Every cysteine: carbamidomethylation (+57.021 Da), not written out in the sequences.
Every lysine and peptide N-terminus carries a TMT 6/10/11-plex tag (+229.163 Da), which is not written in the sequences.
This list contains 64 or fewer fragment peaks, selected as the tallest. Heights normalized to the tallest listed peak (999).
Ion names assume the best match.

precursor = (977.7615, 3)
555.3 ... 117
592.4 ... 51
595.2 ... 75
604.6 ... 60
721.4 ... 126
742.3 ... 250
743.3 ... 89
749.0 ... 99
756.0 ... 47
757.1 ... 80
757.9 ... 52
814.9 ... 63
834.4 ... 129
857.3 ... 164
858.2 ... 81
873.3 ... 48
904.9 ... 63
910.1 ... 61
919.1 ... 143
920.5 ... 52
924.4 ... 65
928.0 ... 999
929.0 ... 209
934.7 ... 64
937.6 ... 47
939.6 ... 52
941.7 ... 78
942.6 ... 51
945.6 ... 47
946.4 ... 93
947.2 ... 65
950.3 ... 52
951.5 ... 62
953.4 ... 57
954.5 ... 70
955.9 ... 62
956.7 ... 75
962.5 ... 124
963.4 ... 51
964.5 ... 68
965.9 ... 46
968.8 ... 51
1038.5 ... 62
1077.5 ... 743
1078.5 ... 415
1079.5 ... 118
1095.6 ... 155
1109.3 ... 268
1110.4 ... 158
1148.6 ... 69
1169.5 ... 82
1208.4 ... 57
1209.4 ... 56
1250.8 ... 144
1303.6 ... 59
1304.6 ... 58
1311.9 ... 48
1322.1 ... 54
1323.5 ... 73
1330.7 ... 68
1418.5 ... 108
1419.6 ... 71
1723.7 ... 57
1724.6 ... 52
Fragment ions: y8(2+) = 555.3 | b3 = 592.4 | y4 = 595.2 | b4 = 721.4 | y5 = 742.3 | y5+i = 743.3 | y11(2+) = 757.1 | y12(2+) = 814.9 | b5 = 834.4 | y6 = 857.3 | y6+i = 858.2 | y14(2+) = 928.0 | b6 = 962.5 | b6+i = 963.4 | b7 = 1077.5 | b7+i = 1078.5 | b16(2+) = 1095.6 | y8 = 1109.3 | y8+i = 1110.4 | b17(2+) = 1169.5 | y9 = 1208.4 | b18(2+) = 1250.8 | b9 = 1303.6 | b9+i = 1304.6 | y10 = 1323.5 | b19(2+) = 1330.7 | b10 = 1418.5 | b10+i = 1419.6 | b12 = 1723.7 | b12+i = 1724.6
Sequence: QAYEIQDPEDW(kyn)DVHDDFYCPR
How sure: high
Mods: oxidation to kynurenine on W11
Chemical formula: C126[13C]4H180N31[15N]O44S
Theoretical neutral mass: 2930.2656 Da
Precursor error: -1.0 ppm
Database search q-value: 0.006
Protein match: Keratocan (Kera, O35367)
Taxon: Mus musculus
Measured neutral mass: 2930.263 Da
Residues the ladder does not order: Q1-Y3, P8-E9, H14-D15, P20-R21

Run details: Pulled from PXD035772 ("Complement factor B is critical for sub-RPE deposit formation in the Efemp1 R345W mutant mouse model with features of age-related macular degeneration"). The sample is from Mus musculus. Proteolysis was carried out with trypsin. Data were collected with CID fragmentation on Orbitrap Fusion Lumos. Fragments were measured at unit resolution, so match them within 0.5 m/z.